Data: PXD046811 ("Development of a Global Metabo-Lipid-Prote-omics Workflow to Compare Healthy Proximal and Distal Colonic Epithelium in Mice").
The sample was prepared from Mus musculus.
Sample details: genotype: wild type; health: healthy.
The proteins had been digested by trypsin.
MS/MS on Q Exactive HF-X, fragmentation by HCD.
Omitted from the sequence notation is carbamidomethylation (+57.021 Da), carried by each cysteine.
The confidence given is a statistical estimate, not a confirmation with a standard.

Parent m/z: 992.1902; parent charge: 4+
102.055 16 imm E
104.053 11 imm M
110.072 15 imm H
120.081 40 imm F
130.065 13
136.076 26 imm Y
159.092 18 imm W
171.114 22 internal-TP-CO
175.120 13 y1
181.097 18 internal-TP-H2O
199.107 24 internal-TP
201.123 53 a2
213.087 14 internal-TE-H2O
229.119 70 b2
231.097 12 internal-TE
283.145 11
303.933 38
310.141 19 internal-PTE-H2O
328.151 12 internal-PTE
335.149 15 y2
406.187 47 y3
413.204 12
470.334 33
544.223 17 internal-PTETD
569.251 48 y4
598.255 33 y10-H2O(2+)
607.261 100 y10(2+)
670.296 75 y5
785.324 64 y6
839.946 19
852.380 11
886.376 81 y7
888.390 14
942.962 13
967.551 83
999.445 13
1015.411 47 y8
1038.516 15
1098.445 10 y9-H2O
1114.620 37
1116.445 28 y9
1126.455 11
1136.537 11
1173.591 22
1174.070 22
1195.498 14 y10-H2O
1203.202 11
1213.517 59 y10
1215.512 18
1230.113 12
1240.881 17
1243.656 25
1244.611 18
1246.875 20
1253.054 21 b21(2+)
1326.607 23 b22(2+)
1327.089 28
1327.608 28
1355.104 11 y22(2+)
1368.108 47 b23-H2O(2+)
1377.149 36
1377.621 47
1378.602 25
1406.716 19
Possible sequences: {"VEMSDMSFSKDWSFYILAHTEFTPTETDTYACR": 0.90}
Modified residues: only the fixed ones | Formula: C176H253N41O58S3 | Matched intensity: 62% | Cleavages seen: 14 of 32 | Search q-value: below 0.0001 | Observed mass: 3964.732 Da | Order not fixed by the main ion series: V1-E2, M3-D11, W12-E21